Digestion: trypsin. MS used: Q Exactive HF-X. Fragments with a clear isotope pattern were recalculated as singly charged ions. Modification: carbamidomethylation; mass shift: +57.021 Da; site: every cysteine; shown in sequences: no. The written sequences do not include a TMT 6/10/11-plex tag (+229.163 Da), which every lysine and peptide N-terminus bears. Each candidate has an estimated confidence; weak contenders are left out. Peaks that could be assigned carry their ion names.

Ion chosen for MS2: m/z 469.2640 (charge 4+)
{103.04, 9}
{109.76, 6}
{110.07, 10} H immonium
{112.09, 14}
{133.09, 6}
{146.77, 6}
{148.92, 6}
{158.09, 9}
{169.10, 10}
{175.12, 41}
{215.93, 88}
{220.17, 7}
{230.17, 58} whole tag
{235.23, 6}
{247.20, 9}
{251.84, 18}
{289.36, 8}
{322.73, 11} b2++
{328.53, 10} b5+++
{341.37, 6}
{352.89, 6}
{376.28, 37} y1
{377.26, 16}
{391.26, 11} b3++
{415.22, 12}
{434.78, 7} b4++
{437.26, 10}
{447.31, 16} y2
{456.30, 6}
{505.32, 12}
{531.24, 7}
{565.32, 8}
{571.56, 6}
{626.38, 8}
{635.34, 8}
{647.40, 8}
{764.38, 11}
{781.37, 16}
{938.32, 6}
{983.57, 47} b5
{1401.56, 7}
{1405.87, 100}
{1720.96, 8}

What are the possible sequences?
{"KGHSDENSNAK": "99%"}

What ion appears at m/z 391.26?
m/z 391.26 corresponds to b3++, i.e. the first 3 residues (KGH), charge 2+.

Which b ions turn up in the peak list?
b2, b3, b4 and b5.

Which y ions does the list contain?
y1 and y2.

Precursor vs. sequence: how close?
The calculated m/z equals 469.2638; accordingly, the error equals +0.4 ppm.